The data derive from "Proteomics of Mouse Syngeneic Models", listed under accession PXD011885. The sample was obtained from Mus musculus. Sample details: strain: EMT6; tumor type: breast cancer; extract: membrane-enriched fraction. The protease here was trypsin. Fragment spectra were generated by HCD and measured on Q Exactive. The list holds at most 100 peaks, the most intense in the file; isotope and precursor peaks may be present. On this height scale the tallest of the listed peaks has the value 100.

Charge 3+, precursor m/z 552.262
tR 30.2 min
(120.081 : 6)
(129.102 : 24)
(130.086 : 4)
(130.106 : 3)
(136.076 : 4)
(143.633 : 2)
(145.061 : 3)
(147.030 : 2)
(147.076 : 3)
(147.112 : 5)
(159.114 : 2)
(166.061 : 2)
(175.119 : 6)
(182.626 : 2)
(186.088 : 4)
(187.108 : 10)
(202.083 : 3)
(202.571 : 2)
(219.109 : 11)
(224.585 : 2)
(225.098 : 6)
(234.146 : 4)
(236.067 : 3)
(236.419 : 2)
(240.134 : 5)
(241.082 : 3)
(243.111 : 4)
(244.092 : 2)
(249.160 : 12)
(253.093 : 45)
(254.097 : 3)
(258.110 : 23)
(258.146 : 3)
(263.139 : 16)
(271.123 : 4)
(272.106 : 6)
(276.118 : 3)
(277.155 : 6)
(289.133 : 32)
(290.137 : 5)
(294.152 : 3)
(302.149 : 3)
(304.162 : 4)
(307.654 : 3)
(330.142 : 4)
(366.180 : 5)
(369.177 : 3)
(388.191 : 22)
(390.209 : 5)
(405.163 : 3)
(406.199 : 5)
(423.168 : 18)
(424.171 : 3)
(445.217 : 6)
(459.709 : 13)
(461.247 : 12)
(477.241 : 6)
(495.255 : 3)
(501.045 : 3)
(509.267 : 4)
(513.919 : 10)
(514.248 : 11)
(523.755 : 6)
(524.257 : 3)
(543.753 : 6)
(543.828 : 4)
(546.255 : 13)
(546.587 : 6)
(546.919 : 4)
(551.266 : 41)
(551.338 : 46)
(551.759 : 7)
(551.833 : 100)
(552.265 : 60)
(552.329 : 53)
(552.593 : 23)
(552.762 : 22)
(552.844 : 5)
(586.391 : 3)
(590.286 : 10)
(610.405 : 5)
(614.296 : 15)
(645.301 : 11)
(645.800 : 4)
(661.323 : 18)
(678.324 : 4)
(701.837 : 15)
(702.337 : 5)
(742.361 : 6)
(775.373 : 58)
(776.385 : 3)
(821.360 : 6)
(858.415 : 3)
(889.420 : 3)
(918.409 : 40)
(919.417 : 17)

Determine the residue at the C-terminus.
That is arginine (R).

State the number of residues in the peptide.
15 residues in total.

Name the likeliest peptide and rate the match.
DHLNEKPC(cam)AEAGSAR, probability 99%

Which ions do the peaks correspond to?
175.12 y1, 225.10 a2, 253.09 b2, 254.10 b2 isotope, 258.11 internal EAG, 366.18 b3, 369.18 b6^2+, 390.21 y4, 459.71 y9^2+, 461.25 y5, 513.92 y14^3+, 514.25 y14^3+ isotope, 523.76 y10^2+, 524.26 y10^2+ isotope, 546.26 parent-H2O^3+, 546.59 parent-H2O^3+ isotope, 546.92 parent-H2O^3+ 2nd isotope, 590.29 y6, 645.30 y12^2+, 645.80 y12^2+ isotope, 661.32 y7, 701.84 y13^2+, 702.34 y13^2+ isotope, 821.36 y8, 918.41 y9, 919.42 y9 isotope